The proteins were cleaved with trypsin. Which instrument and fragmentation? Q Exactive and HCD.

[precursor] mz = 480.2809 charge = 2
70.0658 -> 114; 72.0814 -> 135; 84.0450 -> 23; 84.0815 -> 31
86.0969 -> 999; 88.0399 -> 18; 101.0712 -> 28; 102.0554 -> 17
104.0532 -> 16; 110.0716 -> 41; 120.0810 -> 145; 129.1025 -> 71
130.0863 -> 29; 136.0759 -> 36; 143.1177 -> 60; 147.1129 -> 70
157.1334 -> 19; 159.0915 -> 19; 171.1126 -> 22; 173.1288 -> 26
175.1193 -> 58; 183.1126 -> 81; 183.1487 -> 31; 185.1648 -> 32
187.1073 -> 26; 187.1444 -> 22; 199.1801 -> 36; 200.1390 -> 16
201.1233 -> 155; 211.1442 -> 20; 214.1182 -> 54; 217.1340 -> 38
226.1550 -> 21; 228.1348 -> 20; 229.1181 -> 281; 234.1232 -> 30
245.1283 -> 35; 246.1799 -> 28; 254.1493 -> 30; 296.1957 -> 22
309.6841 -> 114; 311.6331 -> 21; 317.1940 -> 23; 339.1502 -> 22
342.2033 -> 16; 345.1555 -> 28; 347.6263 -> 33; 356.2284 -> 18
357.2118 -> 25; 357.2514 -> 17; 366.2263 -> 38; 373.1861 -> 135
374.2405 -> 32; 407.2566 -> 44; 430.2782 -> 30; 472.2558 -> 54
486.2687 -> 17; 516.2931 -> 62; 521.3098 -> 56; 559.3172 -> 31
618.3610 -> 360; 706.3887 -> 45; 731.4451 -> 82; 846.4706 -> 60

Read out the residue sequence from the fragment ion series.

Precursor record: m/z 480.2809 | charge 2+ | neutral mass 958.547 Da.

Start at 19.018 (water plus a proton) and follow the y series from the C-terminus:
y1 147.1129: +128.0951 = K
y2 246.1799: +99.0670 = V
y3 374.2405: +128.0606 = Q
y4 521.3098: +147.0693 = F
y5 618.3610: +97.0512 = P
y6 731.4451: +113.0841 = L/I
y7 846.4706: +115.0255 = D
MH+ minus the last y ion: 113.08 = L/I

b ions, from the N-terminus, starting at a proton (1.007):
b2 229.1181: +228.1108 = possibly D + L/I, or E + V, or M + P
b3 342.2033: +113.0852 = L/I

matched_peptide = LDLPFQVK; calculated_mass = 958.549 Da. The steps do not tell L from I, so the letters chosen there are not shown by the ladders.

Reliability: 99%
Assignments: 86.0969 [imm L/I], 618.3610 [y(5)], 229.1181 [b(2)], 201.1233 [a(2)], 120.0810 [imm F], 373.1861 [internal PFQ], 72.0814 [imm V], 70.0658 [imm P], 309.6841 [y(5)^2], 731.4451 [y(6)], 129.1025 [y(1)-H2O], 147.1129 [y(1)], 846.4706 [y(7)], 521.3098 [y(4)], 472.2558 [internal PFQV], 217.1340 [internal PF-CO], 366.2263 [y(6)^2], 245.1283 [internal PF], 374.2405 [y(3)], 84.0815 [imm K-NH3], 183.1487 [internal LP-CO], 130.0863 [y(1)-NH3], 246.1799 [y(2)], 101.0712 [imm Q], 357.2118 [y(3)-NH3], 84.0450 [imm Q-NH3], 228.1348 [internal QV], 211.1442 [internal LP], 88.0399 [imm D], 356.2284 [y(3)-H2O], 486.2687 [internal LPFQ], 200.1390 [internal QV-CO], 342.2033 [b(3)]